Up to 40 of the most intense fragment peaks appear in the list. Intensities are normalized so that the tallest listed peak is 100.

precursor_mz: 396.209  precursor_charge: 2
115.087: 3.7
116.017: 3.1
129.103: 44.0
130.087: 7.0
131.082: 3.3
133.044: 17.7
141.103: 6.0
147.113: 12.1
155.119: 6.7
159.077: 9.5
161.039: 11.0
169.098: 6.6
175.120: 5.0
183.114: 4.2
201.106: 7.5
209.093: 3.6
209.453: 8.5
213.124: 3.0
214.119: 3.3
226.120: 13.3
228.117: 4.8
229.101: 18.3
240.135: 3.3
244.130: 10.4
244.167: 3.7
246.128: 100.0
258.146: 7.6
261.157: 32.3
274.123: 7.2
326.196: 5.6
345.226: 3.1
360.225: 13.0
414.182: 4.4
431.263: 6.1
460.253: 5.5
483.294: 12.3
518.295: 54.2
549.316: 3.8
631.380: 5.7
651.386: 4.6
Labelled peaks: y1+ = 147.113 | y2+ = 261.157 | y3+ = 360.225 | y4+ = 431.263 | y5+ = 518.295 | y6+ = 631.380 | b2+ = 274.123 | y1-H2O+ = 129.103 | y1-NH3+ = 130.087 | y2-NH3+ = 244.130 | b4-H2O+ = 414.182 | a1+ = 133.044 | a2+ = 246.128 | internal SA-CO = 131.082 | internal SA = 159.077 | internal VN = 214.119 | internal SAV-H2O = 240.135 | internal SAV = 258.146
Assignment: C[Carbamidomethyl]ISAVNK, 0.99
PTMs: carbamidomethylation on C1; Formula: C32H58N10O11S; Cleavages seen: 6 of 6; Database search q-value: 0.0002; Neutral mass: 790.403 Da

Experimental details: Source organism: Drosophila melanogaster. Digestion of the proteins employed trypsin. The data were collected using HCD fragmentation.